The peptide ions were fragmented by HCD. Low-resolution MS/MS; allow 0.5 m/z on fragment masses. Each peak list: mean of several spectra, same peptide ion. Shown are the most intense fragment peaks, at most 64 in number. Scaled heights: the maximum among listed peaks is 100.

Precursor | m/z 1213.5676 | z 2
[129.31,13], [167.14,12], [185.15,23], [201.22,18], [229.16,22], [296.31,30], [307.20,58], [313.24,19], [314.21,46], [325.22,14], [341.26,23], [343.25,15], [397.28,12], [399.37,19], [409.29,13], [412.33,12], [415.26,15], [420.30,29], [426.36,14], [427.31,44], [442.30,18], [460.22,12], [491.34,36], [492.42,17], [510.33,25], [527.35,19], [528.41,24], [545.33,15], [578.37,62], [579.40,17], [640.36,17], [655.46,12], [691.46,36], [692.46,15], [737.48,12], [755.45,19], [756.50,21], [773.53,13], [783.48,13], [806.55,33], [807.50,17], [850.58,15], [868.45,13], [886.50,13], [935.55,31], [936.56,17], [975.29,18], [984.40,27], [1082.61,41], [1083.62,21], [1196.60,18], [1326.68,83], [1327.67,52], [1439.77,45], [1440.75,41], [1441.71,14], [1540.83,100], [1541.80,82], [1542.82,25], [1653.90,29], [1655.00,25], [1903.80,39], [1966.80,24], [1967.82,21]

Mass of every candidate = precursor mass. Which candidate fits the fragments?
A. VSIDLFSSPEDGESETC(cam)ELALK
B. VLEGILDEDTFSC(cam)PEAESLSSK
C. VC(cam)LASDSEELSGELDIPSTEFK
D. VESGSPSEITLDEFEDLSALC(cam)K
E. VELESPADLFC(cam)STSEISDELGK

Option D. b and y ions matched in the spectrum: 2 for A, 3 for B, 2 for C, 18 for D and 4 for E.

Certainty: 0.99
Peak assignments:
| m/z | ion |
|---|---|
| 201.22 | a2 |
| 229.16 | b2 |
| 307.20 | y2 |
| 420.30 | y3 |
| 442.30 | b5-H2O |
| 460.22 | b5 |
| 491.34 | y4 |
| 578.37 | y5 |
| 579.40 | y5 13C |
| 691.46 | y6 |
| 692.46 | y6 13C |
| 755.45 | b8-H2O |
| 773.53 | b8 |
| 806.55 | y7 |
| 807.50 | y7 13C |
| 868.45 | b9-H2O |
| 886.50 | b9 |
| 935.55 | y8 |
| 936.56 | y8 13C |
| 975.29 | y17-H2O^2+ |
| 984.40 | y17^2+ |
| 1082.61 | y9 |
| 1083.62 | y9 13C |
| 1326.68 | y11 |
| 1327.67 | y11 13C |
| 1439.77 | y12 |
| 1440.75 | y12 13C |
| 1540.83 | y13 |
| 1541.80 | y13 13C |
| 1653.90 | y14 |
| 1655.00 | y14 13C |